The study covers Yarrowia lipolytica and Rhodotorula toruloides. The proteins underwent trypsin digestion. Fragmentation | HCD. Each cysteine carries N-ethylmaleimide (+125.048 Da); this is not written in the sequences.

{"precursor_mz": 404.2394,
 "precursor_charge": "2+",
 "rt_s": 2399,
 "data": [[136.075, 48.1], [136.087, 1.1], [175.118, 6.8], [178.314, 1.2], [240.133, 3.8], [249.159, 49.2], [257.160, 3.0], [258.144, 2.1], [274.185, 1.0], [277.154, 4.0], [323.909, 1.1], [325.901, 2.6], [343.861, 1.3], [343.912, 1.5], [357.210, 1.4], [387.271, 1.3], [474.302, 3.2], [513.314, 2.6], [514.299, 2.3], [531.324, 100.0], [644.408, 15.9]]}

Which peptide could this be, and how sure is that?
1. YIGSLVR (very high)

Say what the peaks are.
y1 = 175.12, y2 = 274.19, y3 = 387.27, y4 = 474.30, y5 = 531.32, y6 = 644.41, b2 = 277.15, y2-NH3 = 257.16, y5-H2O = 513.31, y5-NH3 = 514.30, a2 = 249.16, internal-IGS-H2O = 240.13, internal-IGS = 258.14, internal-GSLV = 357.21, imm(Y) = 136.08

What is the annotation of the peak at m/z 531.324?
Ion y5 is the peak at m/z 531.324: the last 5 residues (GSLVR), charge 1+.

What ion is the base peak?
The signal at m/z 531.324 is annotated y5: the last 5 residues (GSLVR), charge 1+.

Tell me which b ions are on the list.
b2.